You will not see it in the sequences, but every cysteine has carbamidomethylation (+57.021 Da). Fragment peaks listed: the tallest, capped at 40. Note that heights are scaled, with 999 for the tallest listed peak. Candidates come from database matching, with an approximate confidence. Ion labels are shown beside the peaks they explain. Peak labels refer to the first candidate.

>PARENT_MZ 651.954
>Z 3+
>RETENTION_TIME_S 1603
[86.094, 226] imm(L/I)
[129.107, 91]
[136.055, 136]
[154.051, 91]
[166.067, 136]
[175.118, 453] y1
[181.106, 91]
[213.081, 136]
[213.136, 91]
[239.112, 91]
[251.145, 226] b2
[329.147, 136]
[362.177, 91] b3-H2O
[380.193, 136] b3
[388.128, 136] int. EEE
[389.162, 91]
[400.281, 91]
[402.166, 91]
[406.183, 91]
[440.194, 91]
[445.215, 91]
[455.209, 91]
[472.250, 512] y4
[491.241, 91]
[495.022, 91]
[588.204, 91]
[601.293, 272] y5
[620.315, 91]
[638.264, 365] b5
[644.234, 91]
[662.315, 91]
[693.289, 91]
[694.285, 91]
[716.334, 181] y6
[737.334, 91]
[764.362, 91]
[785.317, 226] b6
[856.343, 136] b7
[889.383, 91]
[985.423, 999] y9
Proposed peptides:
1. LHEEEM[Oxidation]ALPGDDEPAER - firm
Modifications: oxidation on M6; Calculated monoisotopic mass: 1952.8422 Da; Order not fixed by the main ion series: L1-H2, P9-D11, P14-E16

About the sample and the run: Enzyme: trypsin.